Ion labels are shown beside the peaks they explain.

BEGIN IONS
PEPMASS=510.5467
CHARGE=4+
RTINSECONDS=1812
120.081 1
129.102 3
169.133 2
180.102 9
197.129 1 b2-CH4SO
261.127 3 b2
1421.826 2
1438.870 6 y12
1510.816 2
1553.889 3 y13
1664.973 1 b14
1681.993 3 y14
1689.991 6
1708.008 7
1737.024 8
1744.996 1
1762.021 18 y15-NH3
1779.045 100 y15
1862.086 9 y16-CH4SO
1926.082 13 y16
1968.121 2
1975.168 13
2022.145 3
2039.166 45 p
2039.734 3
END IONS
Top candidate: IM[+15.9949]PKDIQLARRIRGERA (prob. 90%)
Formula: C86H155N31O24S; Matched intensity: 76%; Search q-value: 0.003

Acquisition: The sample analysed here came from Homo sapiens. Sample details: material: jejunum biopsy tissue; extract: peptides, guanidine HCl homogenate, acetonitrile precipitation, HLB solid phase extraction, reduced and alkylated. Protease digestion: not performed. Tandem mass spectra were obtained on Q Exactive.